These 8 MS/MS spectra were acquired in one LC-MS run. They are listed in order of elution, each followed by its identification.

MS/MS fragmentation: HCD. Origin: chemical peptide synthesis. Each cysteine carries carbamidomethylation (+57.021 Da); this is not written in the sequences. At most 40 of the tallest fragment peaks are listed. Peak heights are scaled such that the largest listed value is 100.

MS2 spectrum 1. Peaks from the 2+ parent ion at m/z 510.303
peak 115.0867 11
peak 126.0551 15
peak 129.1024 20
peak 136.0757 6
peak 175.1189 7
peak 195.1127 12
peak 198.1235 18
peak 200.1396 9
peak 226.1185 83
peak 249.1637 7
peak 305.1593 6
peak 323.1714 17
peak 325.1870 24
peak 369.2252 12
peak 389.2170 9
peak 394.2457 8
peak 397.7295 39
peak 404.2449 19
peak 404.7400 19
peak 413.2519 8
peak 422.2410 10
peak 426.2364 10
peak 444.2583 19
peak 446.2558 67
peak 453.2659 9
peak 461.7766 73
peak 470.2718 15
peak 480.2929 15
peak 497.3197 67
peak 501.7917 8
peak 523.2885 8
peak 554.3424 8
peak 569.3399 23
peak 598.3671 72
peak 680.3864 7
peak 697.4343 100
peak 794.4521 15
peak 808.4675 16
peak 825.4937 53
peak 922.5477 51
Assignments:
- y4, 497.3197
- y4++, 249.1637
- y5, 598.3671
- y6, 697.4343
- y7, 825.4937
- y7++, 413.2519
- y8, 922.5477
- y8++, 461.7766
- b2, 195.1127
- b3, 323.1714
- b4, 422.2410
- b5, 523.2885
- y1-H2O, 129.1024
- y4-NH3, 480.2929
- y7-NH3, 808.4675
- y7-H2O++, 404.2449
- y7-NH3++, 404.7400
- y8-NH3++, 453.2659
- b3-H2O, 305.1593
- a4, 394.2457
- precursor-NH3++, 501.7917
- int(PQ-CO), 198.1235
- int(PQ), 226.1185
- int(PQV), 325.1870
- int(PQVT), 426.2364
Best match: PPQVTPPRK
Confidence: 99%

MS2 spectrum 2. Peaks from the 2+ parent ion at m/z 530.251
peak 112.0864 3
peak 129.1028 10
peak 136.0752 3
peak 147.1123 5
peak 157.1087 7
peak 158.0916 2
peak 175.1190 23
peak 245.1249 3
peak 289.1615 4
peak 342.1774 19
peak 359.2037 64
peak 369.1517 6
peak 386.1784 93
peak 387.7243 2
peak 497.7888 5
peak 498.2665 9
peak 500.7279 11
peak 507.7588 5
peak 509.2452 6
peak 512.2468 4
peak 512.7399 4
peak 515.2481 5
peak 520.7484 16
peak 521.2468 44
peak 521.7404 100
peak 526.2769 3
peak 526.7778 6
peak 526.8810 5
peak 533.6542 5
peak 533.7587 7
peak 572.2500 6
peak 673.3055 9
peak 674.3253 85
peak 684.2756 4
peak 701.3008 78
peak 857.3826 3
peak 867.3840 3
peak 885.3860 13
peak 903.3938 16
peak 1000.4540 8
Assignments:
- y1, 175.1190
- y3, 359.2037
- y5, 674.3253
- y8, 903.3938
- b4, 386.1784
- b6, 701.3008
- b8, 885.3860
- y1-H2O, 157.1087
- y1-NH3, 158.0916
- y2-NH3, 245.1249
- y3-NH3, 342.1774
- b4-NH3, 369.1517
- b6-NH3, 684.2756
- a6, 673.3055
- precursor-H2O++, 521.2468
- precursor-NH3++, 521.7404
- immonium R-NH3, 112.0864
Best match: RGGDWEPSR
Confidence: 99%

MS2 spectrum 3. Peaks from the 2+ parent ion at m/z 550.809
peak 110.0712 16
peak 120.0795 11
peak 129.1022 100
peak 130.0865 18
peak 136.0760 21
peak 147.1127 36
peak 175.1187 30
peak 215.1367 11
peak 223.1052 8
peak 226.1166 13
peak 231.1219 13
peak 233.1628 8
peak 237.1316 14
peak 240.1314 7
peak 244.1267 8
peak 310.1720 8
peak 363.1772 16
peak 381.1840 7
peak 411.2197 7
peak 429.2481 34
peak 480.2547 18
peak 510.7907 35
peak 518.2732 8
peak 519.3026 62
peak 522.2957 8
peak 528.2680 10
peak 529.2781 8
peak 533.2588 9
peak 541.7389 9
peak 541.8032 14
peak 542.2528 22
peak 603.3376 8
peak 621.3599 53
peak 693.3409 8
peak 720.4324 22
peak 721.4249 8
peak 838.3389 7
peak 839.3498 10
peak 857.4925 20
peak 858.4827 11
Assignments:
- y1, 147.1127
- y2, 310.1720
- y3, 411.2197
- y5, 621.3599
- y6, 720.4324
- y7, 857.4925
- y7++, 429.2481
- b2, 244.1267
- b3, 381.1840
- b4, 480.2547
- y1-H2O, 129.1022
- y1-NH3, 130.0865
- b2-H2O, 226.1166
- b3-H2O, 363.1772
- precursor-H2O++, 541.8032
- int(LT), 215.1367
- immonium H, 110.0712
- immonium Y, 136.0760
Best match: DKHVPLTYK
Confidence: 99%

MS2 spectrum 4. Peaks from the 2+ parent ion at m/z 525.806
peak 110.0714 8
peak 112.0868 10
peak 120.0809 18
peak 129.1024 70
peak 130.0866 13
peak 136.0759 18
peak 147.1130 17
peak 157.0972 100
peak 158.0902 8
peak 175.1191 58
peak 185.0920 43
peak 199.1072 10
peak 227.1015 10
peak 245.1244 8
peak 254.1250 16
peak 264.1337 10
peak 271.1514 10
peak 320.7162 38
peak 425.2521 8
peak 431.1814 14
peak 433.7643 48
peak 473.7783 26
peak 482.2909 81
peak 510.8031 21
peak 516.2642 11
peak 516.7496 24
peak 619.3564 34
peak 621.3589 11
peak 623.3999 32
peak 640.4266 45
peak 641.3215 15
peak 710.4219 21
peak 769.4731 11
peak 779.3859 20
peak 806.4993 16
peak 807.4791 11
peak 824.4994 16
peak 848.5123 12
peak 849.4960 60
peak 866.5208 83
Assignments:
- y1, 175.1191
- y5, 640.4266
- y5++, 320.7162
- y6, 769.4731
- y7, 866.5208
- y7++, 433.7643
- y8++, 482.2909
- b2, 185.0920
- y1-NH3, 158.0902
- y5-NH3, 623.3999
- y7-H2O, 848.5123
- y7-NH3, 849.4960
- y7-NH3++, 425.2521
- y8-NH3++, 473.7783
- b3-H2O, 264.1337
- a2, 157.0972
- int(PE-CO), 199.1072
- int(PE), 227.1015
- immonium R-NH3, 112.0868
Best match: SPPEPLRVR
Confidence: 99%

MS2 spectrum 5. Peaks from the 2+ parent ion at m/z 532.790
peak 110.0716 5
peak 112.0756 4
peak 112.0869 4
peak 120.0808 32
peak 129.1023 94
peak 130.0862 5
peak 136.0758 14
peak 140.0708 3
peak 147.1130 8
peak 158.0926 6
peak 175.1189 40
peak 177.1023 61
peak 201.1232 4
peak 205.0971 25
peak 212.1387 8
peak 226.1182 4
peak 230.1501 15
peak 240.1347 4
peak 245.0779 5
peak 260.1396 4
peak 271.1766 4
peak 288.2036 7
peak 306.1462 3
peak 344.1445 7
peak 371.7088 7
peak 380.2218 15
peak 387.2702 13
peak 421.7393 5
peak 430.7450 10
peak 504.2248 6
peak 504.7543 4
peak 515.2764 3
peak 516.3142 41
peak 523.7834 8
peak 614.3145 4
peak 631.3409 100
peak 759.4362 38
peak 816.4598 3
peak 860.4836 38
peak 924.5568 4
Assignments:
- y1, 175.1189
- y2, 288.2036
- y3, 387.2702
- y4, 516.3142
- y5, 631.3409
- y6, 759.4362
- y6++, 380.2218
- y7, 860.4836
- y7++, 430.7450
- b2, 205.0971
- b3, 306.1462
- y1-NH3, 158.0926
- y2-NH3, 271.1766
- y5-NH3, 614.3145
- y6-NH3++, 371.7088
- y7-H2O++, 421.7393
- a2, 177.1023
- precursor-H2O++, 523.7834
- int(TK-H2O), 212.1387
- int(TK), 230.1501
- int(DE), 245.0779
- int(DEV), 344.1445
- immonium R-NH3, 112.0869
- immonium F, 120.0808
Best match: GFTKDEVIR
Confidence: 99%

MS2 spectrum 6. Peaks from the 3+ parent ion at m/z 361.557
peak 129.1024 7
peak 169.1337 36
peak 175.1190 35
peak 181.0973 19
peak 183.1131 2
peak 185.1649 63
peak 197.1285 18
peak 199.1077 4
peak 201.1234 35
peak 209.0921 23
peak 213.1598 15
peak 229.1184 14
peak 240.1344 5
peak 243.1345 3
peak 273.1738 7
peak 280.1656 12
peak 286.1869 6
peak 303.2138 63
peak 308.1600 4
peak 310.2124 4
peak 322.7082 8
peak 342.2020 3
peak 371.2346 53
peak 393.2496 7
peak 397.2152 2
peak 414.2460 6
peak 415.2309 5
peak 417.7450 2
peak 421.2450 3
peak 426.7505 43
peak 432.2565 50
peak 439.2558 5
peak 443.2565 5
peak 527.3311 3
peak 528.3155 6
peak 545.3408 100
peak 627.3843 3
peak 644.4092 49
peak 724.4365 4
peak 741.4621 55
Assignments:
- y1, 175.1190
- y2, 303.2138
- y3, 432.2565
- y4, 545.3408
- y4++, 273.1738
- y5, 644.4092
- y5++, 322.7082
- y6, 741.4621
- y6++, 371.2346
- b2, 213.1598
- b3, 342.2020
- b4, 439.2558
- y2-NH3, 286.1869
- y3-H2O, 414.2460
- y3-NH3, 415.2309
- y4-H2O, 527.3311
- y4-NH3, 528.3155
- y5-NH3, 627.3843
- y6-NH3, 724.4365
- y7-H2O++, 426.7505
- b4-H2O, 421.2450
- a2, 185.1649
- int(PV-CO), 169.1337
- int(PV), 197.1285
- int(VE-CO), 201.1234
- int(VE), 229.1184
- int(LE), 243.1345
- int(PVL), 310.2124
Best match: LVEPVLEKR
Confidence: 99%

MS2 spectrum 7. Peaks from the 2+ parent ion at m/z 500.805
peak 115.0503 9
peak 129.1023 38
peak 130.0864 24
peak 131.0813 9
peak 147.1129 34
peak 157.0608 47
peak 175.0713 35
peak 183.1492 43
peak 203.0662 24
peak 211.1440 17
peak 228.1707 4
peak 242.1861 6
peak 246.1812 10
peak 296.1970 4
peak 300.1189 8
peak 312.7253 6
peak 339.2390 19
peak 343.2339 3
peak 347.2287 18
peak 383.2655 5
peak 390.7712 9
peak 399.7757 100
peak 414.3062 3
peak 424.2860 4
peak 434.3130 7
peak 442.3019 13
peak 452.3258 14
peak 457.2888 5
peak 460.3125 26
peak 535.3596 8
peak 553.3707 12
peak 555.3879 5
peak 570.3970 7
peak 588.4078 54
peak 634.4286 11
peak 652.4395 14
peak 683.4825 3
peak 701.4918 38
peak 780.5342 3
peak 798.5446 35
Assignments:
- y1, 147.1129
- y2, 246.1812
- y3, 347.2287
- y4, 460.3125
- y5, 588.4078
- y6, 701.4918
- y7, 798.5446
- y7++, 399.7757
- y8++, 457.2888
- b2, 203.0662
- b3, 300.1189
- y1-H2O, 129.1023
- y1-NH3, 130.0864
- y2-H2O, 228.1707
- y4-H2O, 442.3019
- y5-H2O, 570.3970
- y6-H2O, 683.4825
- y7-H2O, 780.5342
- y7-H2O++, 390.7712
- a2, 175.0713
- int(PL-CO), 183.1492
- int(PL), 211.1440
- int(LK), 242.1861
- int(PLK), 339.2390
- int(KLT), 343.2339
- int(PLKL), 452.3258
- int(PLKLT), 553.3707
- int(PLKLTV), 652.4395
Best match: SDPLKLTVK
Confidence: 99%

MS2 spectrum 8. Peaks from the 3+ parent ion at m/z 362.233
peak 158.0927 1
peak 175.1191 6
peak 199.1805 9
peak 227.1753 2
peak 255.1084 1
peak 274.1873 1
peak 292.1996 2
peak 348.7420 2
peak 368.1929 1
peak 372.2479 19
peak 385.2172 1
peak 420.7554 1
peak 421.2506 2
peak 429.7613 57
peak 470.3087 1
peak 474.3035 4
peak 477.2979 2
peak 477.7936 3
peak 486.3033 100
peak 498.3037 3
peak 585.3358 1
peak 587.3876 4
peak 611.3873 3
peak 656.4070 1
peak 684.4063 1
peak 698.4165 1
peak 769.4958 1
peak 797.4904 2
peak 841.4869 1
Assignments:
- y1, 175.1191
- y2, 274.1873
- y4, 474.3035
- y5, 587.3876
- y6++, 372.2479
- y7++, 429.7613
- y8++, 486.3033
- b2, 227.1753
- b4, 498.3037
- b5, 611.3873
- y1-NH3, 158.0927
- y7-NH3, 841.4869
- y7-H2O++, 420.7554
- y7-NH3++, 421.2506
- y8-H2O++, 477.2979
- y8-NH3++, 477.7936
- a2, 199.1805
- a4, 470.3087
- int(LDR), 385.2172
Best match: LLDRLLSVR
Confidence: 99%